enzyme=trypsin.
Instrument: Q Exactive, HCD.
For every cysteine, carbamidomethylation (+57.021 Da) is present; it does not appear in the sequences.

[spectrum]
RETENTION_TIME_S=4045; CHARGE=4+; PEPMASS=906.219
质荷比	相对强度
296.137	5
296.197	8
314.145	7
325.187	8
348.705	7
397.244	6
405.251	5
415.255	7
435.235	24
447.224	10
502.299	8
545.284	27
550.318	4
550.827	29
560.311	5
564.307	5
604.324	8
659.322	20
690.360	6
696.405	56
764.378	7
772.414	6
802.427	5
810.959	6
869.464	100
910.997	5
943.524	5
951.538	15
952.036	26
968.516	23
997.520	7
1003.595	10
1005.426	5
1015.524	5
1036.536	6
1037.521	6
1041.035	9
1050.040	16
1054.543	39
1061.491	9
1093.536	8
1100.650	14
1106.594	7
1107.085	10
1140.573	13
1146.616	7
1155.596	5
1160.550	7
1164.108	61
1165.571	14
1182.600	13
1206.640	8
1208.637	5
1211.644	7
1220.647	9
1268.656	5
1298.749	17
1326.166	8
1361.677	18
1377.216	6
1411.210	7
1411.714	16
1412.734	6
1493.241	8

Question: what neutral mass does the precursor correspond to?
3620.847 Da, i.e. (m/z − 1.00728) × 4.

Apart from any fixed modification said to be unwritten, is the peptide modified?
Nope.

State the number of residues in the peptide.
Residues: 33.

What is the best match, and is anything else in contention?
VFNGSGKPIDKGPPILAEDYLDIQGQPINPWSR
Certainty: very strong, 99%

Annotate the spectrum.
ion	m/z
int QGQ	314.15
int PIN	325.19
y7²⁺	435.24
y4	545.28
y5	659.32
b7	690.36
y6	772.41
b16²⁺	810.96
y7	869.46
b18²⁺	911.00
b19²⁺	968.52
y8	997.52
b10	1015.52
y9-H2O	1036.54
y9-NH3	1037.52
b20-H2O²⁺	1041.04
b20²⁺	1050.04
y9	1054.54
b21²⁺	1106.59
b22-NH3²⁺	1155.60
b22²⁺	1164.11
y10-NH3	1165.57
y10	1182.60
y21²⁺	1211.64
b23²⁺	1220.65
y24²⁺	1361.68
b26²⁺	1377.22

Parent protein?
Vacuolar proton pump subunit B (PSYICH_LOCUS592, A0A9P0CH32), residues 116 to 148.